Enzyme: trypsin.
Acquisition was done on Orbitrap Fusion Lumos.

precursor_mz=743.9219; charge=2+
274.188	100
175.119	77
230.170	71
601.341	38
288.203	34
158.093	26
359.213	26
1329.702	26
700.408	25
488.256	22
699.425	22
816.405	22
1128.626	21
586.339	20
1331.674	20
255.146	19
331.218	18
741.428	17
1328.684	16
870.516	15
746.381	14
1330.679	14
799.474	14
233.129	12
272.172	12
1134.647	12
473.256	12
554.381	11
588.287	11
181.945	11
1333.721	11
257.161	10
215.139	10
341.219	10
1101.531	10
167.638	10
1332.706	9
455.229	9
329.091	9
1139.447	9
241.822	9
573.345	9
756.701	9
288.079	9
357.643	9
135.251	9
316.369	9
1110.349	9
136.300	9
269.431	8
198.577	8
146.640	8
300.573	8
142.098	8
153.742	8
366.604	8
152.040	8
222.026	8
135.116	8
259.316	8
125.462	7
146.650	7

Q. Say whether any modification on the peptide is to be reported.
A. Yes, the peptide bears a TMT 6/10/11-plex tag on the N-terminus.

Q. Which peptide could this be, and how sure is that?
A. [TMT6plex]-EELVVAVEDVR 99%

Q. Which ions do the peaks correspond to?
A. y1 (175.119), y2 (274.188), y10 (1128.626), b1 (359.213), b2 (488.256), b3 (601.341), b4 (700.408), b5 (799.474), b6 (870.516), y1-NH3 (158.093), y2-NH3 (257.161), a1 (331.218), a3 (573.345), intact tag (230.170)

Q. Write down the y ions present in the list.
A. y1, y2 and y10.